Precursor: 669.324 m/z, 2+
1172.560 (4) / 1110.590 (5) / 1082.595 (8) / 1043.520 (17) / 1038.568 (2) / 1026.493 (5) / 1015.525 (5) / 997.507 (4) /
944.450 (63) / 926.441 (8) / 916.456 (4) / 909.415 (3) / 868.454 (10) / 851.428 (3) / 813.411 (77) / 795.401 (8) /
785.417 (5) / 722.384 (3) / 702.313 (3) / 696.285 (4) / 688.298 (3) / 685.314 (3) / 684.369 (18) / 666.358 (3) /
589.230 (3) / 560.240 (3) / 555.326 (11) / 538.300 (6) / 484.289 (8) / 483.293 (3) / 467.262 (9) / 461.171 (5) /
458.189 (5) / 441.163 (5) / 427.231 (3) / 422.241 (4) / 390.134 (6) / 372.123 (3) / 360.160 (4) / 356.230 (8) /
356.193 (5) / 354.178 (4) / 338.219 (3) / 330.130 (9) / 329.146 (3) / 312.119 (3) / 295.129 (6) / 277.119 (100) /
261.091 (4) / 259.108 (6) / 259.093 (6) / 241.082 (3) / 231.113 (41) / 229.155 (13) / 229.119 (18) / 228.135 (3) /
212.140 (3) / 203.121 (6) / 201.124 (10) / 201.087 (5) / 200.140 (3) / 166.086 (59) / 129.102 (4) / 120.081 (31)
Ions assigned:
imm F	120.08
y1	166.09
internal NI-CO	200.14
internal AE	201.09
internal VE-CO	201.12
internal NI	228.14
internal VE	229.12
internal EE-H2O	241.08
internal EE	259.09
internal EM	261.09
y2-H2O	277.12
y2	295.13
internal AEE-H2O	312.12
internal QAE	329.15
internal AEE	330.13
b3-H2O	338.22
internal NIQ	356.19
b3	356.23
internal EMV	360.16
internal EEM-H2O	372.12
internal EEM	390.13
internal NIQA	427.23
internal QAEE	458.19
internal AEEM	461.17
b4-NH3	467.26
b4	484.29
b5-NH3	538.30
b5	555.33
b6-H2O	666.36
b6	684.37
a7	785.42
b7-H2O	795.40
b7	813.41
a8	916.46
b8-H2O	926.44
b8	944.45
a9	1015.53
b9-NH3	1026.49
b9	1043.52
b10	1172.56
Match: KNIQAEEMVEF (99%)
Modified residues: none; Chemical formula: C58H92N14O20S; Theoretical neutral mass: 1336.6333 Da; Explained intensity: 79%; Bonds covered: 8 of 10; Protein: ATP synthase subunit alpha, mitochondrial (atp-1, Q9XXK1); Location: 73-83; Protein's organism: Caenorhabditis elegans; Neutral mass: 1336.633 Da; Order not shown by the fragments: K1-I3

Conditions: Species of origin: Caenorhabditis elegans. Sample details: strain: syp-4::ha(ie29); gfp::cosa-1(meIs8); genotype: HA-tagged SYP-4, GFP-tagged COSA-1; material: meiotic nuclei from germline; time: young adult (48 hours after L1); medium: peptone-enriched nematode growth medium with E. coli OP50; treatment: bait: anti-HA antibody (SYP-4::HA); extract: anti-HA immunoprecipitation, in-gel digestion. Digestion enzyme: chymotrypsin.